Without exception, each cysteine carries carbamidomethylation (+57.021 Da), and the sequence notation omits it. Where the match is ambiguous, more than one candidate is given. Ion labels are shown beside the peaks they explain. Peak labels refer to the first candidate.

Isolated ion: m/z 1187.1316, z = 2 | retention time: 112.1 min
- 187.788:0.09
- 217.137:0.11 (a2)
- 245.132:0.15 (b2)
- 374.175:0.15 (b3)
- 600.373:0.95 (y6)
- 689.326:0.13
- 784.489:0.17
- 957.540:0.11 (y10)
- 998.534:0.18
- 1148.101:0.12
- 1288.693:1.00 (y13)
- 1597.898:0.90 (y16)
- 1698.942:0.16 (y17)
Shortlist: {"MLELGMTPVLPSFSGNVPAALTK": "90%"}
Mods: none; Formula: C107H177N25O31S2; Mass error: +0.1 ppm; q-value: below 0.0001; From protein: Alpha-N-acetylglucosaminidase (KK1_015318, A0A151SYJ6); Protein's organism: Cajanus cajan; Stretches of unproven order: M1-L2, L4-M6, P8-L10, P11-F13, S14-V17, P18-K23

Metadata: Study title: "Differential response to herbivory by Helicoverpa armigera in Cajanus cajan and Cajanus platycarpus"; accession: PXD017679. Sampled organism(s): Cajanus cajan. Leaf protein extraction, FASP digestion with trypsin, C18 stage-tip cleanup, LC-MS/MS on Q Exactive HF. Conditions of this sample: material: leaf. The peptides come from proteins digested with trypsin. What were the spectra measured on? Q Exactive HF.